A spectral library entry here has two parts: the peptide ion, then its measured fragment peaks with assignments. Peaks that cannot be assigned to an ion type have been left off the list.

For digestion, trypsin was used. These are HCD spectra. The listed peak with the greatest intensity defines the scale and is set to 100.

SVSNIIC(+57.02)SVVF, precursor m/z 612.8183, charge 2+
120.081(100) (imm(F)); 166.086(96) (y_1); 86.097(73) (imm(L/I)); 159.113(56) (a_2); 265.155(43) (y_2); 187.108(40) (b_2); 501.267(28) (b_5); 315.166(19) (internal-SNI);
483.257(17) (b_5-H2O); 202.082(15) (internal-SN); 329.126(13) (internal-C(+57.02)SV-H2O); 347.138(13) (internal-C(+57.02)SV); 370.171(12) (b_4-H2O); 484.245(10) (b_5-NH3); 428.250(9) (internal-SNII); 388.181(9) (b_4);
133.043(8) (imm(C(cam))); 446.209(8) (internal-C(+57.02)SVV); 248.070(7) (internal-C(+57.02)S); 473.274(7) (a_5); 87.056(6) (imm(N)); 861.411(6) (b_8); 228.135(5) (internal-NI); 596.337(5) (b_6-H2O);
343.145(5) (internal-IC(+57.02)S-H2O); 597.327(5) (b_6-NH3); 756.367(4) (b_7-H2O); 200.140(4) (internal-NI-CO); 361.155(4) (internal-IC(+57.02)S); 230.060(4) (internal-C(+57.02)S-H2O); 199.144(4) (internal-VV); 227.175(4) (internal-II)
Confidence in the match: 99%

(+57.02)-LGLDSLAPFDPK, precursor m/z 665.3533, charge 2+
143.117(100) (a_1); 228.133(71) (b_2); 200.139(65) (a_2); 244.165(40) (y_2); 120.081(22) (imm(F)); 603.311(19) (y_5); 360.154(18) (internal-PFD); 129.102(11) (y_1-H2O);
674.349(9) (y_6); 431.191(7) (internal-APFD); 147.112(7) (y_1); 989.489(7) (y_9); 1159.593(6) (y_11); 456.245(6) (b_4); 226.154(6) (y_2-H2O); 183.112(5) (internal-SL-H2O);
525.263(5) (b_5-H2O); 874.463(5) (y_8); 341.217(4) (b_3); 543.275(4) (b_5); 387.185(4) (internal-DSLA); 130.086(3) (y_1-NH3); 359.190(3) (y_3); 787.429(3) (y_7);
201.123(3) (internal-SL); 316.148(3) (internal-LDS)
Confidence in the match: 90%